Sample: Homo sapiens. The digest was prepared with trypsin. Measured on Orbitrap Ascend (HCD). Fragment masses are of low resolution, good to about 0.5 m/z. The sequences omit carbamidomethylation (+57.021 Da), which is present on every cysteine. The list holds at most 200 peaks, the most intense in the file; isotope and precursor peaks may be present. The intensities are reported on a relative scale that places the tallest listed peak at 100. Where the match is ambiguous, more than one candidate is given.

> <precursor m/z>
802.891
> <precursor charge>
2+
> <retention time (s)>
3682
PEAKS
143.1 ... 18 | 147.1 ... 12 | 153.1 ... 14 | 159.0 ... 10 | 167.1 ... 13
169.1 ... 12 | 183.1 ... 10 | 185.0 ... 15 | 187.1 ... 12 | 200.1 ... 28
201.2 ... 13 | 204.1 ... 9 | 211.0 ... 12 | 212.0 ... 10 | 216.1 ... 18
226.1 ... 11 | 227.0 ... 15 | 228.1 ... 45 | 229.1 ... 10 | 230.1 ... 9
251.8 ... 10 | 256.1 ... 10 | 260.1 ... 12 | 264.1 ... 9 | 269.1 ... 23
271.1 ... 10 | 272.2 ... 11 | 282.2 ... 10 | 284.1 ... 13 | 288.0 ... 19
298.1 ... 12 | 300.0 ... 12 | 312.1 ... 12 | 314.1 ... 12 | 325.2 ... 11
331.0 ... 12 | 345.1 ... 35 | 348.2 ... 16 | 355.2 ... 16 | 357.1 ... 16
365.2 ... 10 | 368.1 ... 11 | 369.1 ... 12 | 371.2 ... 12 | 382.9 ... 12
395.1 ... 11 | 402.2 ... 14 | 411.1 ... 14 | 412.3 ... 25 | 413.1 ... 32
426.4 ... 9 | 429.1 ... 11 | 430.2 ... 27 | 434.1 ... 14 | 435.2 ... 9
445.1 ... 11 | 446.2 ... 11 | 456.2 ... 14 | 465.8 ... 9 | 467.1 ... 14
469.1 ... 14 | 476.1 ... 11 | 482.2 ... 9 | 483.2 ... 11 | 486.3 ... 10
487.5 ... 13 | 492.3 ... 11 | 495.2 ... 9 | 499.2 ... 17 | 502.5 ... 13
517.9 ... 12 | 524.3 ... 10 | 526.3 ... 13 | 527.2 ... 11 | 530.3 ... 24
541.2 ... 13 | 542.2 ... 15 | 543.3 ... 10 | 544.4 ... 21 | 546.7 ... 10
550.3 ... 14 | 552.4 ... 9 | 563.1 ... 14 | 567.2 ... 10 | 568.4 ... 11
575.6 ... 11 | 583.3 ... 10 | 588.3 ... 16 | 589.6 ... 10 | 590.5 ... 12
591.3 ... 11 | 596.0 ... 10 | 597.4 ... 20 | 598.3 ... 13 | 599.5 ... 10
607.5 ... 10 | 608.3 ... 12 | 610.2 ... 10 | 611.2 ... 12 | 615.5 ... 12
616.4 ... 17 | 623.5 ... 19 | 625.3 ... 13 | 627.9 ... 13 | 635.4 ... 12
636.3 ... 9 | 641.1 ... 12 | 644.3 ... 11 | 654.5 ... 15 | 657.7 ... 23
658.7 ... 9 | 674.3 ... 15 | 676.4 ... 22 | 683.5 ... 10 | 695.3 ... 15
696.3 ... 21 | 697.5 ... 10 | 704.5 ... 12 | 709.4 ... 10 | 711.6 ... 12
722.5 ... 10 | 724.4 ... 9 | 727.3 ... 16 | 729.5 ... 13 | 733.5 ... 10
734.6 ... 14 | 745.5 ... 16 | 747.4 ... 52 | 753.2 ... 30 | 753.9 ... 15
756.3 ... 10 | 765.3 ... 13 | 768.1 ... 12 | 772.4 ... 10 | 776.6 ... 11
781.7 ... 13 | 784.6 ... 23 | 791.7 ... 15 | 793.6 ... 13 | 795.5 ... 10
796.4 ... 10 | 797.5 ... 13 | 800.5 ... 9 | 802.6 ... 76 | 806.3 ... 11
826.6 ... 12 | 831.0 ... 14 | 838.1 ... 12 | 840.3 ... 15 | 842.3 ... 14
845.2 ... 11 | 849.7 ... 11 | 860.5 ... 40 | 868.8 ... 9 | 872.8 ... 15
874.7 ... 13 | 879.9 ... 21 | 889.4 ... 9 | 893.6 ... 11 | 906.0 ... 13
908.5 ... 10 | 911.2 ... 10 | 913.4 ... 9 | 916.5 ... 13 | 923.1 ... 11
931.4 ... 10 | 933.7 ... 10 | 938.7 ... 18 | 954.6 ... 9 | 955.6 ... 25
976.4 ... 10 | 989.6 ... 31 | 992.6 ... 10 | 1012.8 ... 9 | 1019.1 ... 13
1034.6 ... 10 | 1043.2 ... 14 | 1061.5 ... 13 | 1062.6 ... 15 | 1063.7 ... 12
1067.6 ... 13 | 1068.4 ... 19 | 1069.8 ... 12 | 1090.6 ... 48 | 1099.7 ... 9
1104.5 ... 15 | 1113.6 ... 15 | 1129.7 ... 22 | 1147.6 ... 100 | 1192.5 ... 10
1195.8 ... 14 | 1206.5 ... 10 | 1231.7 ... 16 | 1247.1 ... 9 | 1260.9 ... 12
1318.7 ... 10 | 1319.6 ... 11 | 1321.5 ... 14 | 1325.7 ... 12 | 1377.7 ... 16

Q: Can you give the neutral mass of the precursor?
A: 1603.767 Da, the result of (m/z minus 1.00728) times 2.

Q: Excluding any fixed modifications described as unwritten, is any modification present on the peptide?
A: Yes. Present: a heavy SILAC label on R15.

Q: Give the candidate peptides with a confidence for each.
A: GGDDLGTEIANTLYR[Label:13C(6)15N(4)]
Confidence: very high
Other possibilities: none

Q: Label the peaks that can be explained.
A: 167.1 y1-18 | 230.1 b3 | 345.1 b4 | 348.2 y2 | 676.4 y5 | 747.4 y6 | 860.5 y7 | 989.6 y8 | 1090.6 y9 | 1147.6 y10

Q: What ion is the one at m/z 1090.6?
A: Assignment for m/z 1090.6: y9, i.e. the last 9 residues (TEIANTLYR), charge 1+.